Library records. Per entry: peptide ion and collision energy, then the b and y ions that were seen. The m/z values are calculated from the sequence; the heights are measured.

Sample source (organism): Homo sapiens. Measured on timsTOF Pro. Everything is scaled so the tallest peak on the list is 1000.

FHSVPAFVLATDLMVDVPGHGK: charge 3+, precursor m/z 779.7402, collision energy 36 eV
285.135  510 b2
404.719  295 y8(2+)
443.235  376 b8(2+)
470.239  409 y9(2+)
471.235  148 b4
495.267  443 y5
499.777  60 b9(2+)
526.781  691 y10(2+)
535.295  450 b10(2+)
584.295  356 y11(2+)
585.819  369 b11(2+)
594.336  477 y6
634.819  436 y12(2+)
643.332  477 b12(2+)
709.363  1000 y7
765.395  356 b14(2+)
786.393  309 b7
808.431  403 y8
885.462  235 b8
885.466  295 y17(2+)
933.993  242 y18(2+)
939.472  269 y9
998.546  282 b9
1027.043  181 y20(2+)
1052.556  128 y10
1069.583  128 b10
1167.583  141 y11
1268.630  148 y12
1285.658  221 b12
1339.667  235 y13
1398.742  235 b13
1452.752  168 y14

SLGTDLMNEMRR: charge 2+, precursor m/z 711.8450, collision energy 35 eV
258.145  1000 b3
331.220  734 y2
462.261  328 y3
474.219  734 b5
587.304  422 b6
591.303  641 y4
705.346  141 y5
949.471  391 y7
1064.498  312 y8
1222.567  156 y10
1248.571  281 b11

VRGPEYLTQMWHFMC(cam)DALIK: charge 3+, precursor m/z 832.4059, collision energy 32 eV
588.298  1000 b10(2+)
823.401  655 b13(2+)
850.416  828 y7
916.489  500 b8
1044.547  879 b9
1061.968  1000 b17(2+)
1118.510  759 b18(2+)
1175.588  396 b10
1361.667  621 b11